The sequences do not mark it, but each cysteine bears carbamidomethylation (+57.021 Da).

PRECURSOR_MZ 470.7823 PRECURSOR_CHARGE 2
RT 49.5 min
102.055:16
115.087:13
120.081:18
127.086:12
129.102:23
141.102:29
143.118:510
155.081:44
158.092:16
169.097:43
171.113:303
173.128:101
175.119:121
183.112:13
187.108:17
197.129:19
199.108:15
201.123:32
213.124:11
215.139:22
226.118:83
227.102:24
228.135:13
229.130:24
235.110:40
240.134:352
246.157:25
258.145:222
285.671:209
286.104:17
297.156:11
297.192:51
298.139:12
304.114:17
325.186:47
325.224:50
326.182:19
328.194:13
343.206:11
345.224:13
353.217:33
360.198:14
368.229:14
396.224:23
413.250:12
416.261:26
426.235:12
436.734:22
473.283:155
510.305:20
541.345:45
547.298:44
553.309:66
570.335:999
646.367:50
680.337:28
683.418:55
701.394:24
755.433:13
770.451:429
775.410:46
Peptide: AVSLPGAVAR
Confidence: 0.99
Molecular formula: C41H73N13O12
Theoretical neutral mass: 939.5502 Da
Precursor mass error: -0.1 ppm
Protein match: Antifreeze protein (D9Q98_007846, A0A9D4THN4)
Taxon: Chlorella vulgaris
Neutral mass: 939.550 Da
Peptide ends: one end was not made by the enzyme
Fragment annotation: y1+ 175.119, y2+ 246.157, y3+ 345.224, y4+ 416.261, y5+ 473.283, y6+ 570.335, y6++ 285.671, y7+ 683.418, y8+ 770.451, b2+ 171.113, b3+ 258.145, y1-NH3+ 158.092, y2-NH3+ 229.130, y3-NH3+ 328.194, y6-NH3+ 553.309, b3-H2O+ 240.134, b4-H2O+ 353.217, a2+ 143.118, internal PG-CO 127.086, internal PG 155.081, internal VS-H2O 169.097, internal SL-CO 173.128, internal SL-H2O 183.112, internal VS 187.108, internal SL 201.123, internal PGA 226.118, internal GAV 228.135, internal PGAV 325.186, internal PGAVA 396.224

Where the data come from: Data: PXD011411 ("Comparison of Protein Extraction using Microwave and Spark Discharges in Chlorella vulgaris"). The specimen is from Chlorella vulgaris. Sample details: material: whole cells; treatment: spark discharge; extract: pellet; time: directly processed. Protease for the digest: trypsin. Run on Q Exactive, fragmented with HCD.